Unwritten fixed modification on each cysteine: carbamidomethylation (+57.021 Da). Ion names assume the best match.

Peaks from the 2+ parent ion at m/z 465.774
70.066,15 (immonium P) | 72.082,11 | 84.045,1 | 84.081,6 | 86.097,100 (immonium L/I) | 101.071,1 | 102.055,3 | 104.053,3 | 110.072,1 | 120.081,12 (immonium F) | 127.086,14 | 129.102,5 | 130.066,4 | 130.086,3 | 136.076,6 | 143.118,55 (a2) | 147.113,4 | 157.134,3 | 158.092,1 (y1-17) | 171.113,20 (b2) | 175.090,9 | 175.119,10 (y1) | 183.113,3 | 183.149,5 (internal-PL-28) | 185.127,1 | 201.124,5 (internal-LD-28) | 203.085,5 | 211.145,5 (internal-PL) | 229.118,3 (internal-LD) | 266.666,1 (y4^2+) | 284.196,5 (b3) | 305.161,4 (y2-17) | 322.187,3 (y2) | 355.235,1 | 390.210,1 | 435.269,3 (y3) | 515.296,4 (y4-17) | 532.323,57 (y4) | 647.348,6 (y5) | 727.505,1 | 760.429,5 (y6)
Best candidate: GLLDPLFR - 0.99
Modified residues: none
Monoisotopic mass: 929.5335 Da
Cleavages seen: 6 of 7
Source protein: Metallo-beta-lactamase domain-containing protein (LOC100798986, I1JDV8)
Protein positions: 170-177
Taxon: Glycine max
Neutral mass: 929.533 Da

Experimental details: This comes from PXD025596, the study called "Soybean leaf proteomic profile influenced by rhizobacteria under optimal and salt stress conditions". Organism: Glycine max. Leaf protein extracted with a plant total protein kit after methanol/acetone washes, tryptic digestion, shotgun LC-MS/MS on Orbitrap, Mascot search against soybean RefSeq. Sample details: material: leaf; setting: growth chamber, vermiculite; time: 28 days after planting. The peptides result from digestion with trypsin. What were the spectra measured on? Q Exactive HF.